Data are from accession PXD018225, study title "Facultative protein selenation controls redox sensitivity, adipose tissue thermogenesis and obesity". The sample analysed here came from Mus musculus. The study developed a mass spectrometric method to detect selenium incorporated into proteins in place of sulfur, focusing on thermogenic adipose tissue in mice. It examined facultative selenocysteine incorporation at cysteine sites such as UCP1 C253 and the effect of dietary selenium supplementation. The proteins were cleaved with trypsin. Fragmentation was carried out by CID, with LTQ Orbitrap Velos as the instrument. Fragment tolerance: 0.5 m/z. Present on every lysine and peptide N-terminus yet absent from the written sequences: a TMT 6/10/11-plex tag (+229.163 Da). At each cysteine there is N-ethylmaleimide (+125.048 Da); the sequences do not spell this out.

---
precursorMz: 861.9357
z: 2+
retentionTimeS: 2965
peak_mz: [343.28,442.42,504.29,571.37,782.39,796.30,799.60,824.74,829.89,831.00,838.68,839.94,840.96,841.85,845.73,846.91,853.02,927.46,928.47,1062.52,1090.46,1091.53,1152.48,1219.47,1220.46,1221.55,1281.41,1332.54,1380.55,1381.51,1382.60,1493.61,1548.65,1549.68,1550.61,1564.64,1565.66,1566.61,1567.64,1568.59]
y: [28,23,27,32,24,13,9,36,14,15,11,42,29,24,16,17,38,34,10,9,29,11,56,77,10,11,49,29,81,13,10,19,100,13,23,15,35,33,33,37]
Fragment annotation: b1 at 343.28; b2 at 442.42; y4 at 504.29; b3 at 571.37; b4-17 at 782.39; y6 at 796.30; b4 at 799.60; parent-18^2+ at 853.02; b5 at 927.46; b5 iso1 at 928.47; a6 at 1062.52; b6 at 1090.46; b6 iso1 at 1091.53; y8 at 1152.48; b7 at 1219.47; b7 iso1 at 1220.46; y9 at 1281.41; b8 at 1332.54; y10 at 1380.55; y10 iso1 at 1381.51; b10 at 1548.65; b10 iso1 at 1549.68
Proposed peptide: LVECQYELTDR (99%)
Modified residues: only the fixed ones; Formula: C72[13C]4H120N17[15N]O25S; Monoisotopic mass: 1721.8497 Da; Backbone bonds with an ion: 9 of 10; Species: Mus musculus